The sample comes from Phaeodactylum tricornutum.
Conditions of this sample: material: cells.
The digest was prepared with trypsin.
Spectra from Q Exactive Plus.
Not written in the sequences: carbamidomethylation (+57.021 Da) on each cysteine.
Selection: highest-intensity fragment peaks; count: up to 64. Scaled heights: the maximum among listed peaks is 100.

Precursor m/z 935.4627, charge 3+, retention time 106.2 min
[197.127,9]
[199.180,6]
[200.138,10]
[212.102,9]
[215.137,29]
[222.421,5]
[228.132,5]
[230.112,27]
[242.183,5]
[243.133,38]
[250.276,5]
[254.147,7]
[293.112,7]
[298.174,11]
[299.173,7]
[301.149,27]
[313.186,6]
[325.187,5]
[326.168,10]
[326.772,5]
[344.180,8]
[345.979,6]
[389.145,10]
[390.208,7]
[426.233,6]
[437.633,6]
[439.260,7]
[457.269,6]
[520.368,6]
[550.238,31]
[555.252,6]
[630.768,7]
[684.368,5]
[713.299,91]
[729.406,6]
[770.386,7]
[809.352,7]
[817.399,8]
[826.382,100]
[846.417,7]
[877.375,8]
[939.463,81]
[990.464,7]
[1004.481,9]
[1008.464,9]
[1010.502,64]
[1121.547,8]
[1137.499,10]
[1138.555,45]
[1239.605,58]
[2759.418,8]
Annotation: y3 (390.208); y4 (550.238); y5 (713.299); y6 (826.382); y7 (939.463); y8 (1010.502); y9 (1138.555); y10 (1239.605); b2 (243.133); b3 (344.180); b8 (1008.464); b9 (1137.499); y6-NH3 (809.352); b3-H2O (326.168); a2 (215.137); internal TQ-H2O (212.102); internal TQ (230.112); internal YE (293.112); internal TQA (301.149); internal QAI (313.186); internal LCD (389.145)
First choice: LETLCDLYETLTITQAIIYCNTR (confidence 99%)
Elemental formula: C122H198N30O41S2 | Precursor error: -3.9 ppm | Matched intensity: 77% | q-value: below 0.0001 | Protein match: RNA helicase (PTTT1_LOCUS44432, A0A8J9X627) | Residues: 179-201 | Taxon: Phaeodactylum tricornutum | Measured neutral mass: 2803.366 Da